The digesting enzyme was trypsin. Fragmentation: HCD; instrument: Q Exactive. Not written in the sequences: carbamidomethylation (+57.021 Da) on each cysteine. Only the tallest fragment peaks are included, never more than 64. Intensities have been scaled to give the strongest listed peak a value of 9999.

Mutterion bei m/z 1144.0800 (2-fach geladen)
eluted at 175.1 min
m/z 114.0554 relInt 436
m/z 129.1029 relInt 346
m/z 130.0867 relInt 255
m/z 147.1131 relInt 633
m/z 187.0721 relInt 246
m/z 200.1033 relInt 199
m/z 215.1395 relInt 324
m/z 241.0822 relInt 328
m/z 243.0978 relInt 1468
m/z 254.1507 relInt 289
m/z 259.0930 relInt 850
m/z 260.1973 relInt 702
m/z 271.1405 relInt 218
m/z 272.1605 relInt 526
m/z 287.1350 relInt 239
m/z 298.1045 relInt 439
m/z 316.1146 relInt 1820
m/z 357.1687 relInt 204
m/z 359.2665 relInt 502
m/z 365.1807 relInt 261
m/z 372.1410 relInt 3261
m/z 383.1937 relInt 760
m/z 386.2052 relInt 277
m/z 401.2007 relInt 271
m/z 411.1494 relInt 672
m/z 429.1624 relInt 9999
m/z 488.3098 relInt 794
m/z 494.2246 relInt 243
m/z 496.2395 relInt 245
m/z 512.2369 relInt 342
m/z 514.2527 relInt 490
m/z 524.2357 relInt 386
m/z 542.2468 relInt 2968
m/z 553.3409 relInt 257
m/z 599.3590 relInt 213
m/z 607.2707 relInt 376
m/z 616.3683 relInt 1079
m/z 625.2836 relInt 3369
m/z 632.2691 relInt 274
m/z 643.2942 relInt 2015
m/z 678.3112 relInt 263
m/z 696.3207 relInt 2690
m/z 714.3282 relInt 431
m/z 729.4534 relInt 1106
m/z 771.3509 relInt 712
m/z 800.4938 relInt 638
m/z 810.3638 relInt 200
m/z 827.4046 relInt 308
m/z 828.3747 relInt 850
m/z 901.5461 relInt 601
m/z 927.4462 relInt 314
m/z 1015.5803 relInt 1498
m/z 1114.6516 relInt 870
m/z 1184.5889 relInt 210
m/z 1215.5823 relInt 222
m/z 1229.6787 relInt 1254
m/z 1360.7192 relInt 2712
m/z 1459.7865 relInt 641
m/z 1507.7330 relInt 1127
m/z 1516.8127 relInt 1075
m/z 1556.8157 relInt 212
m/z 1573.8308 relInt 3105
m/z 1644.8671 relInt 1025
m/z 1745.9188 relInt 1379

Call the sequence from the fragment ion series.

The precursor ion (m/z 1144.0800, charge 2+) has a neutral mass of 2286.145 Da.

y ladder, starting at 19.018 for water plus a proton, read from the C-terminus:
y1 147.1131: +128.0953 = K
y2 260.1973: +113.0842 = L/I
y3 359.2665: +99.0692 = V
y4 488.3098: +129.0433 = E
y5 616.3683: +128.0585 = Q
y6 729.4534: +113.0851 = L/I
y7 800.4938: +71.0404 = A
y8 901.5461: +101.0523 = T
y9 1015.5803: +114.0342 = N
y10 1114.6516: +99.0713 = V
y11 1229.6787: +115.0271 = D
y12 1360.7192: +131.0405 = M
y13 1459.7865: +99.0673 = V
y14 1516.8127: +57.0262 = G
y15 1573.8308: +57.0181 = G
y16 1644.8671: +71.0363 = A
y17 1745.9188: +101.0517 = T
What is left from the last y ion to MH+: 541.23 = a gap (residues unknown)

b ladder, read from the N-terminal end, beginning with a proton (1.007):
b1 114.0554: +113.0481 = A with the terminal +42.01
b2 243.0978: +129.0424 = E
b3 372.1410: +129.0432 = E
b4 429.1624: +57.0214 = G
b5 542.2468: +113.0844 = L/I
b6 643.2942: +101.0474 = T
b7 714.3282: +71.0340 = A
b8 771.3509: +57.0227 = G
b9 828.3747: +57.0238 = G
b10 927.4462: +99.0715 = V

Peptide: (ac)-AEEGITAGGVMDVNTALQEVLK | calculated mass: 2286.141 Da. The ladders do not distinguish L from I.

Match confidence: 99%
Explained peaks: [(147.1131, "y1"), (260.1973, "y2"), (359.2665, "y3"), (488.3098, "y4"), (616.3683, "y5"), (729.4534, "y6"), (800.4938, "y7"), (901.5461, "y8"), (1015.5803, "y9"), (1114.6516, "y10"), (1229.6787, "y11"), (1360.7192, "y12"), (1459.7865, "y13"), (1516.8127, "y14"), (1573.8308, "y15"), (1644.8671, "y16"), (1745.9188, "y17"), (114.0554, "b1"), (243.0978, "b2"), (372.1410, "b3"), (429.1624, "b4"), (542.2468, "b5"), (643.2942, "b6"), (714.3282, "b7"), (771.3509, "b8"), (828.3747, "b9"), (927.4462, "b10"), (129.1029, "y1-18"), (130.0867, "y1-17"), (1556.8157, "y15-17"), (411.1494, "b4-18"), (524.2357, "b5-18"), (625.2836, "b6-18"), (696.3207, "b7-18"), (810.3638, "b9-18"), (514.2527, "a5"), (187.0721, "internal EG"), (215.1395, "internal IT"), (241.0822, "internal EE-18"), (254.1507, "internal GIT-18"), (259.0930, "internal EE"), (272.1605, "internal GIT"), (287.1350, "internal NTA"), (298.1045, "internal EEG-18"), (316.1146, "internal EEG"), (386.2052, "internal VNTA")]